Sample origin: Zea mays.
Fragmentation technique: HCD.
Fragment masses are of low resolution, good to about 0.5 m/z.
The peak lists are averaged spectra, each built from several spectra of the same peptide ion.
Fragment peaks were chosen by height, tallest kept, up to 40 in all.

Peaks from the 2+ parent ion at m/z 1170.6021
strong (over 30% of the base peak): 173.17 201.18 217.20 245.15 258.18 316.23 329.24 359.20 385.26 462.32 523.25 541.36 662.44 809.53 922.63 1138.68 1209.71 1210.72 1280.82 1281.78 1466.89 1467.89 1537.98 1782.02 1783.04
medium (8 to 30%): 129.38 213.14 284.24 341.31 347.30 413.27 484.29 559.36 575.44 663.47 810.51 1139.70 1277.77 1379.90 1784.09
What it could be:
#1 SLGAETPFASVAASELFSLDLSK (confidence 0.99)
Molecular formula: C105H166N24O36; Monoisotopic mass: 2339.1897 Da
Assignments:
1280.82 → y12
1783.04 → y17 isotope
1782.02 → y17
258.18 → b3
662.44 → y6
1209.71 → y11
1466.89 → y14
1138.68 → y10
1281.78 → y12 isotope
809.53 → y7
462.32 → y4
173.17 → a2
541.36 → b6-18
201.18 → b2
217.20 → y2-17
1467.89 → y14 isotope
329.24 → b4
1210.72 → y11 isotope
922.63 → y8
1537.98 → y15
810.51 → y7 isotope
575.44 → y5
347.30 → y3
1379.90 → y13
559.36 → b6
1139.70 → y10 isotope
663.47 → y6 isotope